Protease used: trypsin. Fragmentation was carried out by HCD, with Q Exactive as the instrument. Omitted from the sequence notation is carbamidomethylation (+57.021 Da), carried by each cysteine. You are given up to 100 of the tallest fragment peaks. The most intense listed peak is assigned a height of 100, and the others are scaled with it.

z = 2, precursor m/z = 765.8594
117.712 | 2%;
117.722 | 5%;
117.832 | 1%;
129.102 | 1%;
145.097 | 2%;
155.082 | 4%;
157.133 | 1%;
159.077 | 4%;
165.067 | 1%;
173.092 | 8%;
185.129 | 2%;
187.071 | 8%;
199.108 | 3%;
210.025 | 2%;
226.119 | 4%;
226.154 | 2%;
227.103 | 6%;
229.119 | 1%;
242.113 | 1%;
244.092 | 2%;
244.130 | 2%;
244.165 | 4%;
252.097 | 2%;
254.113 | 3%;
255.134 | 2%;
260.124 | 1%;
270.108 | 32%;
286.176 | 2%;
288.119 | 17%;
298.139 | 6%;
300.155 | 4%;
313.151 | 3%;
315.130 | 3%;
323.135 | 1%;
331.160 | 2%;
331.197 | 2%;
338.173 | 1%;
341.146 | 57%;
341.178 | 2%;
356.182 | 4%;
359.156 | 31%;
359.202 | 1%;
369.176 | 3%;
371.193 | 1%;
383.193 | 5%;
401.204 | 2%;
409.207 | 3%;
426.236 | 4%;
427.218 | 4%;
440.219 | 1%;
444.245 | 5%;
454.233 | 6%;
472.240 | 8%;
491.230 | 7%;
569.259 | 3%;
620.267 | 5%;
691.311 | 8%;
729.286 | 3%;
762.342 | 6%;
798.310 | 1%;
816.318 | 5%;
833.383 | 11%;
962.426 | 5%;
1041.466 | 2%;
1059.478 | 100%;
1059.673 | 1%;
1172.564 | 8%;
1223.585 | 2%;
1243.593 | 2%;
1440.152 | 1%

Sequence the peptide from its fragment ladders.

The precursor, m/z 765.8594 with charge state 2+, has neutral mass 1529.704 Da.

y-ion series, C-terminus onward, starting at 19.018 (water plus a proton):
y2 244.165: +225.147 = possibly K + P (order not shown)
y3 331.197: +87.032 = S
y4 491.230: +160.033 = C(+57.02)
y5 620.267: +129.037 = E
y6 691.311: +71.044 = A
y7 762.342: +71.031 = A
y8 833.383: +71.041 = A
y9 962.426: +129.043 = E
y10 1059.478: +97.052 = P
y11 1172.564: +113.086 = L/I
y12 1243.593: +71.029 = A
How far from the last y ion to MH+? 287.12 = possibly T + W (order not shown)

b series read N-terminus first; origin at a proton (1.007):
b? 187.071: +186.064 = possibly W, or A + D, or E + G (order not shown)
b? 288.119: +101.048 = T
b? 359.156: +71.037 = A
b? 472.240: +113.084 = L/I

So far the sequence reads <gap 186.064>TALPEAAAECS<gap 225.147>, with masses in place of the unread parts. Each L may be isoleucine.

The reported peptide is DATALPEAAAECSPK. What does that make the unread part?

186.064: DA, 186.064 by calculation
225.147: PK, 225.148 by calculation
Whole peptide: calculated 1529.703 Da, measured 1529.704.

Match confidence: 0.99
Labelled peaks: 129.102 y1-H2O | 145.097 int AT-CO | 155.082 int AT-H2O | 157.133 int AL-CO | 159.077 a2 | 173.092 int AT | 185.129 int AL | 187.071 b2 | 199.108 int PE-CO | 226.119 int ATA-H2O | 226.154 y2-H2O | 227.103 int PE | 244.130 int ATA | 244.165 y2 | 260.124 a3 | 270.108 b3-H2O | 286.176 int TAL | 288.119 b3 | 298.139 int PEA | 331.160 a4 | 331.197 y3 | 341.146 b4-H2O | 359.156 b4 | 369.176 int PEAA | 444.245 a5 | 454.233 b5-H2O | 472.240 b5 | 491.230 y4 | 569.259 int PEAAAE | 620.267 y5 | 691.311 y6 | 762.342 y7 | 833.383 y8 | 962.426 y9 | 1041.466 y10-H2O | 1059.478 y10 | 1172.564 y11 | 1243.593 y12